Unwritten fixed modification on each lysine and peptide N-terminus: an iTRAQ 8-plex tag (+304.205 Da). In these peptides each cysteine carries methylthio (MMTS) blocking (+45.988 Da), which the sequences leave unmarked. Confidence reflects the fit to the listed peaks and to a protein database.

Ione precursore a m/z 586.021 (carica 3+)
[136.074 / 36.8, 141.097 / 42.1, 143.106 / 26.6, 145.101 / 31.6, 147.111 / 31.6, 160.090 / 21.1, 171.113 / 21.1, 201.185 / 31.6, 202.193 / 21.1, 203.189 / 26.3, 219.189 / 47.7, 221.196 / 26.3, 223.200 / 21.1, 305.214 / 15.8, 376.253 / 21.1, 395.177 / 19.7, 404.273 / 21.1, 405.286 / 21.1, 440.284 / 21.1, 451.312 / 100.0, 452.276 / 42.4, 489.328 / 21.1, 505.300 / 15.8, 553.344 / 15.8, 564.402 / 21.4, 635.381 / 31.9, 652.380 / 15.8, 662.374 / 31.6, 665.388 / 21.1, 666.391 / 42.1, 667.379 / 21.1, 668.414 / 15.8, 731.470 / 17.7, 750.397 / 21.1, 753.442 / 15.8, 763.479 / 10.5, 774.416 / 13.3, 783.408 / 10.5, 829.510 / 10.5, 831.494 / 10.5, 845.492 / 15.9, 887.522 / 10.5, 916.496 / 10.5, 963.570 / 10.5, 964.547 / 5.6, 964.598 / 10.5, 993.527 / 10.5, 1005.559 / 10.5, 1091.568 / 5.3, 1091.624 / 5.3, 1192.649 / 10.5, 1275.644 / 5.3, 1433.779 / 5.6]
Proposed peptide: ALELNM[+15.9949]LSLK, probability 98%
Modifications: oxidation on M6
Chemical formula: C64[13C]14H138N18[15N]2O22S
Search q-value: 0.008
Protein's organism: Homo sapiens
Peak identities:
[136.074 / 36.8 [unknown], 141.097 / 42.1 [unknown], 143.106 / 26.6 [unknown], 145.101 / 31.6 [unknown], 147.111 / 31.6 [unknown], 160.090 / 21.1 [unknown], 171.113 / 21.1 [unknown], 201.185 / 31.6 [unknown], 202.193 / 21.1 [unknown], 203.189 / 26.3 [unknown], 219.189 / 47.7 [unknown], 221.196 / 26.3 [unknown], 223.200 / 21.1 [unknown], 305.214 / 15.8 [unknown], 376.253 / 21.1 [b_1], 395.177 / 19.7 [unknown], 404.273 / 21.1 [unknown], 405.286 / 21.1 [unknown], 440.284 / 21.1 [unknown], 451.312 / 100.0 [y_1], 452.276 / 42.4 [unknown], 489.328 / 21.1 [b_2], 505.300 / 15.8 [unknown], 553.344 / 15.8 [unknown], 564.402 / 21.4 [y_2], 635.381 / 31.9 [unknown], 652.380 / 15.8 [unknown], 662.374 / 31.6 [unknown], 665.388 / 21.1 [unknown], 666.391 / 42.1 [unknown], 667.379 / 21.1 [unknown], 668.414 / 15.8 [unknown], 731.470 / 17.7 [b_4], 750.397 / 21.1 [unknown], 753.442 / 15.8 [unknown], 763.479 / 10.5 [unknown], 774.416 / 13.3 [unknown], 783.408 / 10.5 [unknown], 829.510 / 10.5 [unknown], 831.494 / 10.5 [unknown], 845.492 / 15.9 [b_5], 887.522 / 10.5 [unknown], 916.496 / 10.5 [unknown], 963.570 / 10.5 [unknown], 964.547 / 5.6 [unknown], 964.598 / 10.5 [unknown], 993.527 / 10.5 [unknown], 1005.559 / 10.5 [unknown], 1091.568 / 5.3 [unknown], 1091.624 / 5.3 [unknown], 1192.649 / 10.5 [b_8], 1275.644 / 5.3 [unknown], 1433.779 / 5.6 [unknown]]

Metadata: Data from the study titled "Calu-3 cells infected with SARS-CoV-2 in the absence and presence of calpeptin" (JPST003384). The sample was prepared from Homo sapiens. The sample: strain: Calu-3; material: cells. The proteins underwent trypsin digestion. Acquisition instrument: TripleTOF 5600.